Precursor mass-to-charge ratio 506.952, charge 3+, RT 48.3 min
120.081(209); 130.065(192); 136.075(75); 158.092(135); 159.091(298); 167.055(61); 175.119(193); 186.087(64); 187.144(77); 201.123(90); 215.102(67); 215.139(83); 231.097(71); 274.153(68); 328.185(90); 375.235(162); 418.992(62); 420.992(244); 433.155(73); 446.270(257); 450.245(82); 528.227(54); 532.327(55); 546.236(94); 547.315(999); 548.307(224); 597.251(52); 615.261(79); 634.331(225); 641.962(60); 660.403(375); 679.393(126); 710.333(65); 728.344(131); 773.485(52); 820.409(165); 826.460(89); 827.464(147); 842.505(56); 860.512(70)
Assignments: 175.119 = y1 +R, 375.235 = y3 +SI, 446.270 = y4 +A, 547.315 = y5 +T, 660.403 = y6 +L, 773.485 = y7 +L, 860.512 = y8 +S, 215.139 = b2 +IT, 546.236 = b5 +ESD, 158.092 = y1-NH3, 842.505 = y8-H2O, 528.227 = b5-H2O, 728.344 = b7-H2O, 187.144 = a2, 201.123 = int LS, 231.097 = int TE, 433.155 = int TESD
Plausible peptides:
* ITESDLSLLTASIR - high, 99%
Calculated monoisotopic mass: 1517.8301 Da
Bonds covered: 9 of 13
Source protein: Filamin C (FLNC, A0A8C0SKS1)
Position in protein: 1964-1977
Observed mass: 1517.834 Da
Order taken from the database: I1-T2, E3-D5, S12-I13

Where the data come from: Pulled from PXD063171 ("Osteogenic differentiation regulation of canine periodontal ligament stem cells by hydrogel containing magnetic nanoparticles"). Origin (species): Canis lupus lupus. Recorded for this sample: material: periodontal ligament stem cells. The sample was digested using trypsin. Note that the instrument was Q Exactive.